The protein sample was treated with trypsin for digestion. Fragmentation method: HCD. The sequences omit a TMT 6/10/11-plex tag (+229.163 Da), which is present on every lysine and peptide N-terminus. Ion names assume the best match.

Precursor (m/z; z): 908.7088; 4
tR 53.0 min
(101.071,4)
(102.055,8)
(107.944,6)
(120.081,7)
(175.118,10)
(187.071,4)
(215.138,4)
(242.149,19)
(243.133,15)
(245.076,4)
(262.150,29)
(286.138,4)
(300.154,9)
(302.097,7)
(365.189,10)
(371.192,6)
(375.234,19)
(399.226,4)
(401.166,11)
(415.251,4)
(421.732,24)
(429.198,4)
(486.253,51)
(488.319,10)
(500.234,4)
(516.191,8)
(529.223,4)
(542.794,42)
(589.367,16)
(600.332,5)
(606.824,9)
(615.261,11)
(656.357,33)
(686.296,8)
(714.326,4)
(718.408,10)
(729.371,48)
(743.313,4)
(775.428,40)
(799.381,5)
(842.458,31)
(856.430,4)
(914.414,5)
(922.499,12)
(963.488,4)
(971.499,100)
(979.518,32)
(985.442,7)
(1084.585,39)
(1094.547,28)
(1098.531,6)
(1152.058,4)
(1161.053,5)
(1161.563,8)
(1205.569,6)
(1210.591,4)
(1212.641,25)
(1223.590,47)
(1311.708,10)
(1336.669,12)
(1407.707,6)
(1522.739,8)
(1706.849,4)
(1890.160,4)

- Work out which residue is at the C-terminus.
  That is arginine (R).

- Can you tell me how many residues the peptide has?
  The peptide is 32 residues long.

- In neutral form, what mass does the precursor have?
  Neutral mass: 3630.806 Da; formula: (m/z − 1.00728) × 4.

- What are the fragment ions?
  y1 +R (175.118) | y2 +S (262.150) | y3 +L (375.234) | y4 +L (488.319) | y5 +T (589.367) | y6 +E (718.408) | y7 +G (775.428) | y8 +F (922.499) | y9 +G (979.518) | y10 +D (1094.547) | y11 +E (1223.590) | y12 +I (1336.669) | y13 +A (1407.707) | y14 +D (1522.739) | y16 +AL (1706.849) | y22 2+ (1161.053) | y23 2+ +V (1210.591) | b2 +NA (415.251) | b4 +QG (600.332) | b5 +E (729.371) | b6 +L (842.458) | b7 +E (971.499) | b8 +I (1084.585) | b9 +Q (1212.641) | b10 +V (1311.708) | y11-H2O (1205.569) | y22-H2O 2+ (1152.058) | int(GE) (187.071) | int(TL) (215.138) | int(IQ) (242.149) | int(EL) (243.133) | int(DE) (245.076) | int(DVA) (286.138) | int(GEL) (300.154) | int(GDE) (302.097) | int(EIQ) (371.192) | int(DVAL) (399.226) | int(VGDE) (401.166) | int(GELE) (429.198) | immonium Q (101.071) | immonium E (102.055) | immonium F (120.081) | y22 2+ isotope (1161.563)

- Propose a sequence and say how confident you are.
  1) NAQGELEIQVGDEVDVALDAIEDGFGETLLSR 0.90